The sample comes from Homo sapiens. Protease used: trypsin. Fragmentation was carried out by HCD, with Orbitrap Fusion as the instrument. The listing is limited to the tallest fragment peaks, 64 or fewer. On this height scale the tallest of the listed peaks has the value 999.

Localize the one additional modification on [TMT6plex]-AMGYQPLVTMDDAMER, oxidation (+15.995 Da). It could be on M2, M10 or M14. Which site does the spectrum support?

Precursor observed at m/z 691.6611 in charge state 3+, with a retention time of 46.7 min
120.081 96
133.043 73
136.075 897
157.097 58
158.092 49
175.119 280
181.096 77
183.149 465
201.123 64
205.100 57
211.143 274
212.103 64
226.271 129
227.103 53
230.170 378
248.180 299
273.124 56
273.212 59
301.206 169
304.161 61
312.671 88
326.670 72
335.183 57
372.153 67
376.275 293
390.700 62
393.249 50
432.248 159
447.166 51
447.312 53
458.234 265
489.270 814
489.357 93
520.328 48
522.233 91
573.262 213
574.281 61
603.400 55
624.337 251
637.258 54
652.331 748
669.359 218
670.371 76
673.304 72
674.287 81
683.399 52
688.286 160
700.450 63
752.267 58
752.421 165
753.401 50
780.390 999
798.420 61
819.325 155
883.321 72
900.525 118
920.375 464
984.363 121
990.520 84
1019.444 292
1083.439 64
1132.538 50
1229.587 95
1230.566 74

The site that agrees with y4 at 522.233 and y5 at 637.258 is M14 and not M10. Ion(s) b3 at 489.270, b4 at 652.331 and b5 at 780.390: match for M14, no match for M2. M14 is the modified position, so the peptide reads [TMT6plex]-AMGYQPLVTMDDAM[Oxidation]ER.

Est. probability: 0.99
What each peak is: 136.075 [imm(Y)]; 158.092 [y1-NH3]; 175.119 [y1]; 183.149 [int PL-CO]; 201.123 [int VT]; 211.143 [int PL]; 230.170 [intact tag]; 273.212 [a1]; 301.206 [b1]; 304.161 [y2]; 432.248 [b2]; 458.234 [y4-CH4SO]; 489.270 [b3]; 522.233 [y4]; 573.262 [y5-CH4SO]; 624.337 [a4]; 637.258 [y5]; 652.331 [b4]; 688.286 [y6-CH4SO]; 780.390 [b5]; 819.325 [y7-CH4SO]; 883.321 [y7]; 920.375 [y8-CH4SO]; 984.363 [y8]; 990.520 [b7]; 1019.444 [y9-CH4SO]; 1083.439 [y9]; 1229.587 [y11-CH4SO]